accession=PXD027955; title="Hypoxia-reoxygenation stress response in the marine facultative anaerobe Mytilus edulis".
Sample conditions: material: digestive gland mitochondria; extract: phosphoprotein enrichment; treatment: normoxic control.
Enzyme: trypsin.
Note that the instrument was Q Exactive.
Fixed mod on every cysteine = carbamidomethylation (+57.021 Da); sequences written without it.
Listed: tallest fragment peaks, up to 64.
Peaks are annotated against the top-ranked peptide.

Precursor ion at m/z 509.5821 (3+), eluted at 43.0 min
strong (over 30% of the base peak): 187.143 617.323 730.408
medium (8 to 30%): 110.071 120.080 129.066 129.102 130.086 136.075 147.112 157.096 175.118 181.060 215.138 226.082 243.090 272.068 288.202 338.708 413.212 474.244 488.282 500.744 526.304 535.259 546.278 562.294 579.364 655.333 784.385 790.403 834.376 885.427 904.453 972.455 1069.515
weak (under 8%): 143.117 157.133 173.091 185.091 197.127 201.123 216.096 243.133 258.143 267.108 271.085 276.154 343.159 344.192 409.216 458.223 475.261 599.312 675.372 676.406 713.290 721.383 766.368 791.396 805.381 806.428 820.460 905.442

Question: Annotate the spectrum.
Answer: 110.071 = H immonium, 129.102 = y1-H2O, 130.086 = y1-NH3, 147.112 = y1, 187.143 = a2, 197.127 = b2-H2O, 215.138 = b2, 258.143 = y2-H2O, 276.154 = y2, 413.212 = y3, 458.223 = b4, 535.259 = y9++, 655.333 = y5, 766.368 = y6-H2O, 784.385 = y6, 885.427 = y7, 972.455 = y8, 1069.515 = y9

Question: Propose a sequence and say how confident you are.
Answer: TLENPSTEELHEK, very strong

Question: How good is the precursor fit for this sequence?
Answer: We calculate m/z 509.5826, so the error is -1.0 ppm.

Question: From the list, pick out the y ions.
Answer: y1, y2, y3, y5, y6, y7, y8 and y9.

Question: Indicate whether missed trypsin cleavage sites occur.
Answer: Missed cleavages: none.

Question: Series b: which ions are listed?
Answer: b2 and b4.